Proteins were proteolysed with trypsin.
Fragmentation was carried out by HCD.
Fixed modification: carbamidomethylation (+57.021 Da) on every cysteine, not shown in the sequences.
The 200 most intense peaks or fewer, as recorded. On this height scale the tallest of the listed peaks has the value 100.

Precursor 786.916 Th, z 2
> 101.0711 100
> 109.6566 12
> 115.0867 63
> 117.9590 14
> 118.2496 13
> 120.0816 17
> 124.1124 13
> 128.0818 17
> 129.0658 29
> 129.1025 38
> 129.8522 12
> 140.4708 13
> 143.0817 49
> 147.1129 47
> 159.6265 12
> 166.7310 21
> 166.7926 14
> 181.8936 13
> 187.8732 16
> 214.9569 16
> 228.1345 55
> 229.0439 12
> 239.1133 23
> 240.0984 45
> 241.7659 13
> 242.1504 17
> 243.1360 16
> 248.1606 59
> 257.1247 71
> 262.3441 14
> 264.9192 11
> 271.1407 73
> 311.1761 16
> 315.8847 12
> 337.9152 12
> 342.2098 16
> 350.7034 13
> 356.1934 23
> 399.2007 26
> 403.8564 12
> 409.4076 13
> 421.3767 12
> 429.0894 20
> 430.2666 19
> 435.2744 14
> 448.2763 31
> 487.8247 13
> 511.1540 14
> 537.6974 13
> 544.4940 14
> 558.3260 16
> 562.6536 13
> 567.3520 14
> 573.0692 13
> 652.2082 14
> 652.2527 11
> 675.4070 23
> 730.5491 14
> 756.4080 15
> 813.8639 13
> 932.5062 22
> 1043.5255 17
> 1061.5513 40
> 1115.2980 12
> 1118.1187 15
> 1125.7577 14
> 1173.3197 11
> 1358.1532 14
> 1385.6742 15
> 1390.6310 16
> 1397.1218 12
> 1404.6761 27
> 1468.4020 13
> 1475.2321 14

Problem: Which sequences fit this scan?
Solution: (carb)-VQQLEEQVQSLTK
Estimated probability: 99%

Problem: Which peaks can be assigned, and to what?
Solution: 101.0711: imm(Q); 115.0867: a1+; 129.1025: y1-H2O+; 143.0817: b1+; 147.1129: y1+; 248.1606: y2+; 271.1407: b2+; 356.1934: int. QVQ; 399.2007: b3+; 430.2666: y4-H2O+; 448.2763: y4+; 558.3260: y5-H2O+; 675.4070: y6+; 932.5062: y8+; 1061.5513: y9+

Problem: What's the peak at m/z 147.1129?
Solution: The ion observed at m/z 147.1129 is y1+. It represents the last residue (K), charge 1+.

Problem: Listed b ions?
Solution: b1, b2 and b3.